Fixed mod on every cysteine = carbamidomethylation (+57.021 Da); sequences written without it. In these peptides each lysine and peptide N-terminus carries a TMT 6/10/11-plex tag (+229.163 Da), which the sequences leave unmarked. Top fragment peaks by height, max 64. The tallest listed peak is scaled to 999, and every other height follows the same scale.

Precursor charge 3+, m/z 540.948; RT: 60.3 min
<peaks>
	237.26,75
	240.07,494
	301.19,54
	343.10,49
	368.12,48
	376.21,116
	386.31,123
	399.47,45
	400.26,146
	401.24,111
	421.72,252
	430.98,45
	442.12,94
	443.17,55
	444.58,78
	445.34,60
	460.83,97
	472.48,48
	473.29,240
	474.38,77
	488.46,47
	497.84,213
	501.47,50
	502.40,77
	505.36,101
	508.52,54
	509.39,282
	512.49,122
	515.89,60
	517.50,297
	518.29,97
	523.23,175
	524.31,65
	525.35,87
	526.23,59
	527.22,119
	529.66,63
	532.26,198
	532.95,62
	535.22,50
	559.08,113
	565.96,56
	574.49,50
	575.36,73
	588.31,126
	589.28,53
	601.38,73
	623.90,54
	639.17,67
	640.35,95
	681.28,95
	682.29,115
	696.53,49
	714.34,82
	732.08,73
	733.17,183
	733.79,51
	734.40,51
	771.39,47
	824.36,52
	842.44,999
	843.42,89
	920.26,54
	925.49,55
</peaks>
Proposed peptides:
- ACEESGGLDPK: probable, 90%
PTMs: only the fixed ones
Elemental formula: C62[13C]8H115N15[15N]2O24S
Backbone bonds with an ion: 5 of 10
Species: Mus musculus
Residues the ladder does not order: C2-G7
Annotation:
| m/z | ion |
|---|---|
| 517.50 | b8^2 |
| 473.29 | y2 |
| 588.31 | y3 |
| 376.21 | y1 |
| 460.83 | b7^2 |
| 474.38 | y2 iso1 |
| 920.26 | b7 |
| 301.19 | b1 |
| 589.28 | y3 iso1 |

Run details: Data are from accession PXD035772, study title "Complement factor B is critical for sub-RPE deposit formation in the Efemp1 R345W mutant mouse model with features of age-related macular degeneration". Derived from Mus musculus. The digest was prepared with trypsin. The mass spectrometer used was Orbitrap Fusion Lumos, with CID as the fragmentation method. Fragment m/z values are accurate only to about 0.5.